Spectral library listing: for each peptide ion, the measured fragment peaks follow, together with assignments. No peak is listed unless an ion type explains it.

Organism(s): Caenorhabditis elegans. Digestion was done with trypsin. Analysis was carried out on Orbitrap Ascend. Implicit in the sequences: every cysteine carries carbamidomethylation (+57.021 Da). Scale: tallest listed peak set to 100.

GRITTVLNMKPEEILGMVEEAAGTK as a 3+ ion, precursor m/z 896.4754
mz 129.102 intensity 5 y1-H2O
mz 147.113 intensity 5 y1
mz 305.182 intensity 8 y3
mz 376.219 intensity 7 y4
mz 447.257 intensity 8 y5
mz 553.282 intensity 6 y11++
mz 576.298 intensity 13 y6
mz 705.341 intensity 31 y7
mz 804.412 intensity 28 y8
mz 935.448 intensity 17 y9
mz 992.472 intensity 100 y10
mz 1105.557 intensity 42 y11
mz 1156.599 intensity 5 b21++
mz 1218.632 intensity 6 y12
P(correct): 0.99

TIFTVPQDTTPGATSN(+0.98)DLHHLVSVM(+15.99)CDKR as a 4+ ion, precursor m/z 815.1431
mz 120.081 intensity 6 immonium F
mz 175.119 intensity 15 y1
mz 187.144 intensity 46 a2
mz 215.139 intensity 22 b2
mz 226.118 intensity 15 internal PQ
mz 303.214 intensity 18 y2
mz 341.146 intensity 14 internal PQD
mz 362.207 intensity 6 b3
mz 442.195 intensity 6 internal PQDT
mz 445.245 intensity 17 b4-H2O
mz 463.257 intensity 11 b4
mz 543.241 intensity 13 internal PQDTT
mz 544.314 intensity 22 b5-H2O
mz 562.324 intensity 5 b5
mz 718.674 intensity 35 y19+++
mz 755.885 intensity 6 y12++
mz 870.912 intensity 8 y14++
mz 899.418 intensity 100 y24+++
mz 911.408 intensity 8 y7
mz 914.428 intensity 10 y15++
mz 932.437 intensity 8 y25+++
mz 964.950 intensity 8 y16++
mz 1010.483 intensity 9 y8
mz 1015.145 intensity 7 y27+++
mz 1028.981 intensity 10 y18++
mz 1045.513 intensity 11 y19-CH4SO++
mz 1068.999 intensity 5 y19-NH3++
mz 1077.506 intensity 64 y19++
mz 1123.561 intensity 6 y9
mz 1128.031 intensity 6 y20++
mz 1348.634 intensity 5 y24++
P(correct): 0.95